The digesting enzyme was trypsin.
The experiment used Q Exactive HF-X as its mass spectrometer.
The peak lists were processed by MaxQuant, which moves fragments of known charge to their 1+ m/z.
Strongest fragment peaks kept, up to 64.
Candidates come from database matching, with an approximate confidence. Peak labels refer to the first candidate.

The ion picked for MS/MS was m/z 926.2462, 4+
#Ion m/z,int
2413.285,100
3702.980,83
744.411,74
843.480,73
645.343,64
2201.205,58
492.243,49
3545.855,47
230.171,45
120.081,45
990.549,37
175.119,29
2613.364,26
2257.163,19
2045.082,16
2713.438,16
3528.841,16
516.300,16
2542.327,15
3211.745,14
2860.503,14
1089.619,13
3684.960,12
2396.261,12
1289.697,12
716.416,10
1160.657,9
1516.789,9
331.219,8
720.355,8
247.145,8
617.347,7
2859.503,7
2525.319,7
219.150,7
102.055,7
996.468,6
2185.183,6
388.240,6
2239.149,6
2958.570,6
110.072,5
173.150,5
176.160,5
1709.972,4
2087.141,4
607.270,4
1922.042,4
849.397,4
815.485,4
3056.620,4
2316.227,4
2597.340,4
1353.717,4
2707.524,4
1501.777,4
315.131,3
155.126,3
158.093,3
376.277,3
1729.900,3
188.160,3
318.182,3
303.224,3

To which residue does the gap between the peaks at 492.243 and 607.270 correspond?
That is a gap of 115.027, so it matches aspartate (D) (residue mass 115.027).

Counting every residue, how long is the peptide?
It has 26 residues.

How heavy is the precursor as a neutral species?
Subtract 1.00728 from the m/z and multiply the result by 4: 3700.956 Da.

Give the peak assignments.
y_16 2413.285
b_5 744.411
b_6 843.480
b_4 645.343
y_14 2201.205
y_4 492.243
tag ion 230.171
immonium F 120.081
b_7 990.549
y_1 175.119
y_18 2613.364
b_3 516.300
y_17 2542.327
y_20 13C 2860.503
b_8 1089.619
y_16-NH3 2396.261
b_10 1289.697
a_5 716.416
b_9 1160.657
y_10 1516.789
b_1 331.219
y_6 720.355
int. VF 247.145
a_4 617.347
y_20 2859.503
y_17-NH3 2525.319
int. VF-CO 219.150
immonium E 102.055
y_8 996.468
b_2 388.240
y_21 2958.570
b_15 2087.141
y_5 607.270
y_7 849.397
a_6 815.485
y_15 2316.227
y_9 1353.717
b_12 1501.777
int. GQE 315.131
y_1-NH3 158.093
y_12 1729.900
int. FVA 318.182
a_1 303.224

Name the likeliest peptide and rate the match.
[TMT6plex]-TGQEVVFVAEPDNK[TMT6plex]NVYK[TMT6plex]FELDTSER
Posterior probability: 99%
Could also be: none

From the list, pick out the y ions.
y1, y4, y5, y6, y7, y8, y9, y10, y12, y14, y15, y16, y17, y18, y20 and y21.